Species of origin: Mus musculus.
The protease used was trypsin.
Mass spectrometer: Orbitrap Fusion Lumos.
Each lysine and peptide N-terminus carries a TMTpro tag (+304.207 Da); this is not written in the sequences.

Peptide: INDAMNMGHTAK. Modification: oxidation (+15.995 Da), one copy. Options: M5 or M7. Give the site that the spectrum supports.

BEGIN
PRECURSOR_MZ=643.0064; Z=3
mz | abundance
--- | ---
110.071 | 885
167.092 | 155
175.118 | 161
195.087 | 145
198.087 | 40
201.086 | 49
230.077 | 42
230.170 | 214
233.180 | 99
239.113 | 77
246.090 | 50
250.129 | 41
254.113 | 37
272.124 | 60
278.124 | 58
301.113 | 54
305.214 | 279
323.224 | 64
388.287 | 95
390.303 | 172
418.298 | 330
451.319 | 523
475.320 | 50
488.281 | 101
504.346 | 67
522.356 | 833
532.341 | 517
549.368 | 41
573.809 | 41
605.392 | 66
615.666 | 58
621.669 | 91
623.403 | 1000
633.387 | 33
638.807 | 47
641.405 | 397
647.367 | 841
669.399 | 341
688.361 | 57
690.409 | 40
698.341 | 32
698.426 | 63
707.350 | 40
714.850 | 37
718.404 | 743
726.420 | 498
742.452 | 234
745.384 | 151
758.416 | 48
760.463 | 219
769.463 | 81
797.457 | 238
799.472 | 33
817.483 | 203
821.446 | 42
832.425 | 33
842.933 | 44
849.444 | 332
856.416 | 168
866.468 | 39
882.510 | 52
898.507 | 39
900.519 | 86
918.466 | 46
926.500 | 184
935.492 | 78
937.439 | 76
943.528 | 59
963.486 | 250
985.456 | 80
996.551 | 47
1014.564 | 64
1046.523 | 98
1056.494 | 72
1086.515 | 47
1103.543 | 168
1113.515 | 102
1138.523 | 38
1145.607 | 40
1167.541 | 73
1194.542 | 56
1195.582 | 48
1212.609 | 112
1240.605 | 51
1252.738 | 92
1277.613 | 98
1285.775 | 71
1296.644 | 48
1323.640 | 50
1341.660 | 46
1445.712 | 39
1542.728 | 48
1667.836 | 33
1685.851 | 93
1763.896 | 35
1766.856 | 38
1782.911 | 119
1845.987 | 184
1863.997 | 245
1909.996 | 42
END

Judged by b5 at 849.444 and b6 at 963.486, the fit is to M7 and not to M5. The site of modification is M7; the peptide is INDAMNM(ox)GHTAK.

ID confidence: confident
Fragment matches:
- 623.403: y3
- 110.071: imm H
- 647.367: b3
- 522.356: y2
- 718.404: b4
- 451.319: y1
- 532.341: b2
- 849.444: b5
- 418.298: b1
- 305.214: tag ion
- 963.486: b6
- 742.452: y4-H2O
- 760.463: y4
- 817.483: y5
- 390.303: a1
- 1103.543: b8-CH4SO
- 167.092: internal GH-CO
- 195.087: internal GH
- 1046.523: b7-CH4SO
- 621.669: precursor-CH4SO³⁺
- 900.519: y6-CH4SO
- 935.492: a6
- 239.113: internal HT
- 1167.541: b8
- 504.346: a2
- 605.392: y3-H2O
- 1014.564: y7-CH4SO
- 301.113: internal NDA
- 1240.605: b9-CH4SO
- 246.090: internal MN
- 1341.660: b10-CH4SO
- 821.446: a5
- 230.077: internal ND
- 690.409: a4
- 1145.607: y8-CH4SO
- 1445.712: y11-CH4SO
- 832.425: b5-NH3
- 799.472: y5-H2O
- 698.341: y10²⁺